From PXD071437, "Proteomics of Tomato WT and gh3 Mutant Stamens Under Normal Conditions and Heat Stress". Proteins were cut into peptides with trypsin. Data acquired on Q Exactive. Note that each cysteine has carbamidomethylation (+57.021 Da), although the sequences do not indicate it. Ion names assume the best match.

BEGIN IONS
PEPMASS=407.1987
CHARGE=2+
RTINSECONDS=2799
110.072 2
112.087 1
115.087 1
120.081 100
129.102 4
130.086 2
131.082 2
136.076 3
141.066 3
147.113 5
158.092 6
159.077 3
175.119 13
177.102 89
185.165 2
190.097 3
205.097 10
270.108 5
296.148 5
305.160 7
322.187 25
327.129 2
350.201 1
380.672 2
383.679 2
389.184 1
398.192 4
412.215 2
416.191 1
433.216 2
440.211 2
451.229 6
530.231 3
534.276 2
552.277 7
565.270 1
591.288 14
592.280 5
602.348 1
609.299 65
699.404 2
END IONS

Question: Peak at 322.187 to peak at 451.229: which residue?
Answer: The gap is 129.042, which matches glutamate (E), residue mass 129.043.

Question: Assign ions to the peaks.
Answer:
m/z 175.119: y_1+ +R
m/z 322.187: y_2+ +F
m/z 451.229: y_3+ +E
m/z 552.277: y_4+ +T
m/z 609.299: y_5+ +G
m/z 205.097: b_2+ +GF
m/z 158.092: y_1-NH3+
m/z 305.160: y_2-NH3+
m/z 433.216: y_3-H2O+
m/z 591.288: y_5-H2O+
m/z 296.148: y_5-H2O++
m/z 177.102: a_2+
m/z 398.192: parent-H2O++
m/z 131.082: GT-CO internal
m/z 141.066: GT-H2O internal
m/z 159.077: GT internal
m/z 112.087: imm R-NH3
m/z 120.081: imm F

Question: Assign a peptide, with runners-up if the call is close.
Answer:
1. GFGTEFR (prob. 0.99)

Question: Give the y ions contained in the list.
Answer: y1, y2, y3, y4 and y5.